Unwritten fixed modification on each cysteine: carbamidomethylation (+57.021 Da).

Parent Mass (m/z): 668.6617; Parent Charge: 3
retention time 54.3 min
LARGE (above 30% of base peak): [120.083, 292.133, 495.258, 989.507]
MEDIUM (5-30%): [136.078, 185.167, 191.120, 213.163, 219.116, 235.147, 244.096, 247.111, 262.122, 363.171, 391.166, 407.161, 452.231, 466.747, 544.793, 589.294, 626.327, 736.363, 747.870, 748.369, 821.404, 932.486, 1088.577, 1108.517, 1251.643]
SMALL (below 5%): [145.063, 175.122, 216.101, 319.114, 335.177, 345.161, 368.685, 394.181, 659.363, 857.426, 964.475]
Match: SGFAFNEYVGPVFHGGYR
Confidence: very high, 99%
Chemical formula: C95H126N24O25; Monoisotopic mass: 2002.9326 Da; Precursor mass error: +15.3 ppm; Explained intensity: 88%; Organism: Carnobacterium maltaromaticum; Observed mass: 2002.963 Da
Peak assignments: imm F (120.083); imm Y (136.078); b2 (145.063); y1 (175.122); int FA-CO (191.120); int NE-CO (216.101); int FA (219.116); int NE (244.096); int FN (262.122); b3 (292.133); a4 (335.177); b4-H2O (345.161); b4 (363.171); y6^2 (368.685); int FNE (391.166); int NEY (407.161); y4 (452.231); y8^2 (466.747); y9^2 (495.258); y10^2 (544.793); y5 (589.294); y11^2 (626.327); y6 (736.363); y13^2 (747.870); y13^2 isotope (748.369); y14^2 (821.404); y8 (932.486); y9 (989.507); y10 (1088.577); y11 (1251.643)

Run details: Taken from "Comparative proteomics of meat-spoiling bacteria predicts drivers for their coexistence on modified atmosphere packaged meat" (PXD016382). The digestion used trypsin. These are HCD spectra acquired on Q Exactive HF-X.